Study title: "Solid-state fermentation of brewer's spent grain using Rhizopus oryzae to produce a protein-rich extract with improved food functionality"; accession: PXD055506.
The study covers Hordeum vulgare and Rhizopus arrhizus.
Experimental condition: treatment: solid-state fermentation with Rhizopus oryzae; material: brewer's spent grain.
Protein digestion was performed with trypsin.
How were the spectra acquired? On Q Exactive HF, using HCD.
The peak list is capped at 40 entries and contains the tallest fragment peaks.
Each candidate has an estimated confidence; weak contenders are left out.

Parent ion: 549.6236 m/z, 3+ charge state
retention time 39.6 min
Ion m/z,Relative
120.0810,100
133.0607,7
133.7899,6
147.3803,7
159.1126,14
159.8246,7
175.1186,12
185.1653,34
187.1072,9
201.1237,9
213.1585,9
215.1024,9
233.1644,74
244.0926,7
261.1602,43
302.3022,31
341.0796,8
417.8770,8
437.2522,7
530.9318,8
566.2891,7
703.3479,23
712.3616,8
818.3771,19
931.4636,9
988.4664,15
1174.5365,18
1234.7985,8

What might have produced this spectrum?
1. LFLVDAGLDHEYVR (prob. 99%)

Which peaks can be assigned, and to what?
imm F	120.0810
a2	233.1644
b2	261.1602
internal-LV-CO	185.1653
y5	703.3479
y6	818.3771
y10	1174.5365
y8	988.4664
y1	175.1186
y7	931.4636
internal-VD-CO	187.1072
internal-VD	215.1024
internal-LV	213.1585
y4	566.2891
internal-DAG	244.0926
y3	437.2522